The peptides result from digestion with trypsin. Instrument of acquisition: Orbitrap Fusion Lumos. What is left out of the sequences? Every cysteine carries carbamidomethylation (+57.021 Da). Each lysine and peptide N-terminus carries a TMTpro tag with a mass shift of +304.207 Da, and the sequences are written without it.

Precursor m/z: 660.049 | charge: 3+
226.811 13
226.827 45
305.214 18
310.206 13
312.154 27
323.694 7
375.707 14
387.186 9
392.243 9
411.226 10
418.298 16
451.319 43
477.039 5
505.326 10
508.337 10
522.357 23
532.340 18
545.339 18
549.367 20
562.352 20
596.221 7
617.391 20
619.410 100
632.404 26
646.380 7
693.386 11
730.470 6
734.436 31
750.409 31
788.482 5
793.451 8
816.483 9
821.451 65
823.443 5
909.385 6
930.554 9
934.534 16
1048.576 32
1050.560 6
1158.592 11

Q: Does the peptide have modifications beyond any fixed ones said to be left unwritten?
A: No reportable modification.

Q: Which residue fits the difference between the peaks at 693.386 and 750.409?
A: The interval measures 57.023 and matches glycine (G), residue mass 57.021.

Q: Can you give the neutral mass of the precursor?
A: 1977.125 Da; that is (m/z − 1.00728) times 3.

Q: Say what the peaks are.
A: 451.32 y1 +K, 522.36 y2 +A, 619.41 y3 +P, 310.21 y3(2+), 734.44 y4 +D, 930.55 y6 +PV, 392.24 b1 +S, 505.33 b2 +I, 562.35 b3 +G, 693.39 b4 +M, 750.41 b5 +G, 821.45 b6 +A, 934.53 b7 +L, 1048.58 b8 +N, 816.48 y5-17, 793.45 a6, 312.15 int PVD, 305.21 intact tag

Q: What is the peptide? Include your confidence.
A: SIGMGALNPVDPAK (prob. 0.99)

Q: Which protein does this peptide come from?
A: Putative outer membrane protein (yiaD, Q6MJK7), residues 176 to 189.

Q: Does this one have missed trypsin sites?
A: It has none.

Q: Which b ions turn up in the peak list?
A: b1, b2, b3, b4, b5, b6, b7 and b8.

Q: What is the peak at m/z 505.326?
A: That's b2 at m/z 505.326, in other words the first 2 residues (SI), charge 1+.